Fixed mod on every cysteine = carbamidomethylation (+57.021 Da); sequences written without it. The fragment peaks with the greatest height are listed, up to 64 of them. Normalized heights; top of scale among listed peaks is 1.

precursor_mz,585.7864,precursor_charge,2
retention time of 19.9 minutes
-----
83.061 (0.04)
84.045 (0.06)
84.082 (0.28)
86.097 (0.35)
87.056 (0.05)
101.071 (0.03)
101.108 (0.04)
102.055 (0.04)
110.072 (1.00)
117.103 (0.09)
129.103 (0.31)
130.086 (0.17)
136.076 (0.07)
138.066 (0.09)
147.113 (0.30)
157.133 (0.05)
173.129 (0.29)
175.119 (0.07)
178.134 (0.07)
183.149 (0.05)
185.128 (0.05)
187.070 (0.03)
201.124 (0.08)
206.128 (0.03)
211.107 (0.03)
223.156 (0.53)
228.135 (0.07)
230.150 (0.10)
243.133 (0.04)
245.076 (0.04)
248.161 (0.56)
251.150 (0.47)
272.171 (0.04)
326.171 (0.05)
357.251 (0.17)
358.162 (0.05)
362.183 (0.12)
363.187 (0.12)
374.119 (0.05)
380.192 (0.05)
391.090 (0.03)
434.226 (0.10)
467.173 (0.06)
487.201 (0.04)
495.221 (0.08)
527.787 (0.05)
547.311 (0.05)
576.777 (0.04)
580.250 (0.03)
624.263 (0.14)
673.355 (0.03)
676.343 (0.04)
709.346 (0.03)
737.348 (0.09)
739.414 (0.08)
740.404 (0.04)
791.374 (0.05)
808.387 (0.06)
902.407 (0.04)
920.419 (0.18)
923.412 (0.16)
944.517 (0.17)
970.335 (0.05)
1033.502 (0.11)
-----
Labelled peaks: 110.072 -> imm. H; 248.161 -> y2; 223.156 -> a2; 251.150 -> b2; 86.097 -> imm. L/I; 129.103 -> y1-H2O; 147.113 -> y1; 84.082 -> imm. K-NH3; 920.419 -> y8; 130.086 -> y1-NH3; 923.412 -> b8; 624.263 -> b5; 363.187 -> y3; 362.183 -> b3-H2O; 1033.502 -> y9; 230.150 -> y2-H2O; 434.226 -> y4; 737.348 -> b6; 495.221 -> b4; 84.045 -> imm. E-H2O; 808.387 -> b7; 185.128 -> int. LA; 791.374 -> y7; 380.192 -> b3; 547.311 -> y5; 157.133 -> int. LA-CO; 374.119 -> int. EDE; 358.162 -> int. LED; 101.108 -> imm. K; 245.076 -> int. ED; 243.133 -> int. LE; 102.055 -> imm. E; 902.407 -> y8-H2O; 576.777 -> parent-H2O^2; 676.343 -> y6; 487.201 -> int. LEDE; 187.070 -> int. AD
Best hit: HLEDELADTK (99%)
PTMs: none
Monoisotopic mass: 1169.5564 Da
Mass error: +1.5 ppm
Backbone bonds with an ion: 9 of 9
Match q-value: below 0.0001
Measured neutral mass: 1169.558 Da

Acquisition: The peptides come from proteins digested with trypsin. The method of fragmentation was HCD.